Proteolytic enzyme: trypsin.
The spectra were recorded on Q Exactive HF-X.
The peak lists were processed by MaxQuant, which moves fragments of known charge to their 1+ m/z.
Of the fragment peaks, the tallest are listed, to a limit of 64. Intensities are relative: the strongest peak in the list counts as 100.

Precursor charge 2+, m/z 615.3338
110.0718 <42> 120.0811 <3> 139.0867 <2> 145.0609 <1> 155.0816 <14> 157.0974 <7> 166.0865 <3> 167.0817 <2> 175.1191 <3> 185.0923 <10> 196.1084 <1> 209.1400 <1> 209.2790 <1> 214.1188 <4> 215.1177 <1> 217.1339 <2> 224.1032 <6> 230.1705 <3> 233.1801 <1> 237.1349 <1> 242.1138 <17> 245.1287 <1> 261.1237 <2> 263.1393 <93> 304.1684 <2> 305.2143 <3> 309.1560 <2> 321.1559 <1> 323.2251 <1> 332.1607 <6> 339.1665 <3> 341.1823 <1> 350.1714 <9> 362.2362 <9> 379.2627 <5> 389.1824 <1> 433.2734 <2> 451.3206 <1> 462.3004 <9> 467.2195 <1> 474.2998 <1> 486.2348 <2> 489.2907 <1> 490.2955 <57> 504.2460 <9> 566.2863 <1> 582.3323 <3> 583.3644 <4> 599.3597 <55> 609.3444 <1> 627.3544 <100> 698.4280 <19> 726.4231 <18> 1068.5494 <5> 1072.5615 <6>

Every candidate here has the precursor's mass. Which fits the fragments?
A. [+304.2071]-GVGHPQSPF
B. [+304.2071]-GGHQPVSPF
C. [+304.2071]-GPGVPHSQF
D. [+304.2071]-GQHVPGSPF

[+304.2071]-GQHVPGSPF (D). Matched b and y ions by option: 4 for A, 4 for B, 2 for C and 8 for D.

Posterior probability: 0.99
Fragment matches: 110.0718 (H immonium); 120.0811 (F immonium); 145.0609 (internal-GS); 155.0816 (internal-PG); 157.0974 (internal-SP-CO); 166.0865 (y1); 167.0817 (internal-SP-H2O); 185.0923 (internal-SP); 209.1400 (internal-HV-CO); 224.1032 (internal-PGS-H2O); 237.1349 (internal-HV); 242.1138 (internal-PGS); 245.1287 (y2-H2O); 263.1393 (y2); 305.2143 (tag ion); 332.1607 (y3-H2O); 339.1665 (internal-PGSP); 341.1823 (internal-VPGS); 350.1714 (y3); 362.2362 (b1); 389.1824 (y4-H2O); 462.3004 (a2); 486.2348 (y5-H2O); 490.2955 (b2); 504.2460 (y5); 599.3597 (a3); 609.3444 (b3-H2O); 627.3544 (b3); 698.4280 (a4); 726.4231 (b4)